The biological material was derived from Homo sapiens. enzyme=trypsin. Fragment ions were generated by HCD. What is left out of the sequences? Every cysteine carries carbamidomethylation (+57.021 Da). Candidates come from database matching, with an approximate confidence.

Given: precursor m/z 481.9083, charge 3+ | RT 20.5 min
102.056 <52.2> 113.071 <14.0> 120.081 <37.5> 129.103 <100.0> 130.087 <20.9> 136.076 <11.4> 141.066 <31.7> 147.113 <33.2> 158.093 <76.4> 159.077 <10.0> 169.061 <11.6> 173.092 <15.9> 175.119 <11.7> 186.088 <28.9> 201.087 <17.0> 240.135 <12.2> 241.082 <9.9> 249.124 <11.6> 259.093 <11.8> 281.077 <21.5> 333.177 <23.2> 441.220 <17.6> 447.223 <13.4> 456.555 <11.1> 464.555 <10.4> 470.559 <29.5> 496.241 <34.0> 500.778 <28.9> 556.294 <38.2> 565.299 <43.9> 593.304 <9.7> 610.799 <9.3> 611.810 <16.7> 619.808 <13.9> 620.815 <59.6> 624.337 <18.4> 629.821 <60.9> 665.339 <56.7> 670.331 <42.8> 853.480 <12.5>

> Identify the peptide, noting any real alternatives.
NAEEFTKKYGEK
P(correct): 0.99

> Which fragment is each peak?
102.056 [imm(E)]; 120.081 [imm(F)]; 129.103 [y1-H2O]; 130.087 [y1-NH3]; 136.076 [imm(Y)]; 147.113 [y1]; 158.093 [a2]; 169.061 [b2-NH3]; 173.092 [AE-CO internal]; 186.088 [b2]; 201.087 [AE internal]; 241.082 [EE-H2O internal]; 249.124 [FT internal]; 259.093 [EE internal]; 333.177 [y3]; 496.241 [y4]; 500.778 [y8++]; 556.294 [y9-H2O++]; 565.299 [y9++]; 620.815 [y10-H2O++]; 624.337 [y5]; 629.821 [y10++]; 665.339 [y11++]; 853.480 [y7]